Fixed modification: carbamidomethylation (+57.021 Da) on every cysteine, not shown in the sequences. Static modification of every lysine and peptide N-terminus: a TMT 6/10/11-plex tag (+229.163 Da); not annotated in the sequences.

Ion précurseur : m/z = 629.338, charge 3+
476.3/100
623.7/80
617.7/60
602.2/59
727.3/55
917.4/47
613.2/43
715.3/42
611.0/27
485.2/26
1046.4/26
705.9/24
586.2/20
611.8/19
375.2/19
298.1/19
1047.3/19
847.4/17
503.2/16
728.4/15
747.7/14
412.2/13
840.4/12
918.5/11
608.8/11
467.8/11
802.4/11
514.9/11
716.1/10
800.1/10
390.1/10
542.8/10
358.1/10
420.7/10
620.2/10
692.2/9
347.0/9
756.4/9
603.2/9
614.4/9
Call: CLVISDELNHTSIR
Probability correct: 0.99
Modifications: only the fixed ones
Share of listed intensity explained: 69%
Backbone bonds with an ion: 12 of 13
Measured neutral mass: 1884.992 Da
Residues whose order the peaks leave open: I13-R14
Assignments:
| m/z | ion |
|---|---|
| 375.2 | y3 |
| 476.3 | y4 |
| 613.2 | y5 |
| 727.3 | y6 |
| 840.4 | y7 |
| 420.7 | y7++ |
| 542.8 | y9++ |
| 586.2 | y10++ |
| 692.2 | y12++ |
| 390.1 | b1 |
| 503.2 | b2 |
| 602.2 | b3 |
| 715.3 | b4 |
| 802.4 | b5 |
| 917.4 | b6 |
| 1046.4 | b7 |
| 705.9 | b10++ |
| 756.4 | b11++ |
| 800.1 | b12++ |
| 358.1 | y3-NH3 |
| 847.4 | b13-H2O++ |
| 485.2 | y8++ or b2-H2O |
| 603.2 | b3 iso1 |
| 716.1 | b4 iso1 |
| 728.4 | y6 iso1 |
| 918.5 | b6 iso1 |
| 1047.3 | b7 iso1 |

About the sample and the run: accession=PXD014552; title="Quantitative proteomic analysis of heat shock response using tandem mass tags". The sample under study is from Saccharomyces cerevisiae. Conditions of this sample: run type: fraction series; method: TMT 2-plex, multinotch SPS-MS3, Orbitrap Fusion; fraction: super-fraction 2. Expect fragment mass errors of up to 0.5 m/z.